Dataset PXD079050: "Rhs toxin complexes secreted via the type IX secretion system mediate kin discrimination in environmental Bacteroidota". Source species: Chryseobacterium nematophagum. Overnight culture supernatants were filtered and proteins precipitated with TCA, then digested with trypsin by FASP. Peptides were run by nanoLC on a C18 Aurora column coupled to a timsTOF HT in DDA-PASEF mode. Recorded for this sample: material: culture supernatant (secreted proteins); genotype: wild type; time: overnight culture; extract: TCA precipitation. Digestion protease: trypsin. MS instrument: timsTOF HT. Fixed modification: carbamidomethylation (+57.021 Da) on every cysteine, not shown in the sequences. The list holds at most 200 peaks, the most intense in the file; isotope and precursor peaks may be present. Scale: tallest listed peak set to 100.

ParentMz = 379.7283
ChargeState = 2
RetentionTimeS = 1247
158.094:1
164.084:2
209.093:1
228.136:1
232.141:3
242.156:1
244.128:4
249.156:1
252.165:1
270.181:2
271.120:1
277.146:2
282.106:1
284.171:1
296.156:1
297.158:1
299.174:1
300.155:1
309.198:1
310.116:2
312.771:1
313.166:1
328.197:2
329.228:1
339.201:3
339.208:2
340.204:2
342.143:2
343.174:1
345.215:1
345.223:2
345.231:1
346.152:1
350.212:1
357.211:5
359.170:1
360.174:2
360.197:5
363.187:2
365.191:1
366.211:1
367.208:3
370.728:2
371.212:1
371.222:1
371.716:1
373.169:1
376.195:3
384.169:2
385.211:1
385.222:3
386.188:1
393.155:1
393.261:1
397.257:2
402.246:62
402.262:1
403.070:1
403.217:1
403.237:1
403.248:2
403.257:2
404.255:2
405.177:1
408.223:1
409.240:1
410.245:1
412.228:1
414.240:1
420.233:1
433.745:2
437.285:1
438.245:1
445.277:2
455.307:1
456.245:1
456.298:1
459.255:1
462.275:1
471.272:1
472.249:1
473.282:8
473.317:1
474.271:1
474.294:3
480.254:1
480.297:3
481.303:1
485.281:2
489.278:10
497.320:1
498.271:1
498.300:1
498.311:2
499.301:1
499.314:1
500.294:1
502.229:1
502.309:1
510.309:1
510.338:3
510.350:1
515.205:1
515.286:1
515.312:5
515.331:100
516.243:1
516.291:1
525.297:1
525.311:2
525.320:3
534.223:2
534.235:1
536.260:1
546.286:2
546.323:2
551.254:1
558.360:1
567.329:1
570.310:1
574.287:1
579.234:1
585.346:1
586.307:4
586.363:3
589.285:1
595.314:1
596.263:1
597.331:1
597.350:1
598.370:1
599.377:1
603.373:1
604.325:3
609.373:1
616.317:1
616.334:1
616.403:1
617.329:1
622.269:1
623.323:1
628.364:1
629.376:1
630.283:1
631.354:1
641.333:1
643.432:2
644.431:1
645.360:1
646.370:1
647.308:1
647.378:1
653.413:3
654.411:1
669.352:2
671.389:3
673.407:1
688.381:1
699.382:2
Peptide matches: {"DKLGLGR": "95%"}
Modified residues: none
Formula: C32H59N11O10
Precursor mass error: -3.4 ppm
Intensity explained: 50%
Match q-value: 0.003
Observed mass: 757.442 Da
Peptide ends: one end was not made by the enzyme
Order not fixed by the main ion series: G6-R7
Peak labels:
158.094,y1-17
228.136,GLG internal
232.141,y2
244.128,b2
328.197,y3-17
339.201,b3-18
345.223,y3
357.211,b3
370.728,precursor-18^2
371.212,precursor-17^2
385.222,y4-17
402.246,y4
414.240,b4
498.311,y5-17
499.314,y5-17 M+1
515.331,y5
643.432,y6
644.431,y6 M+1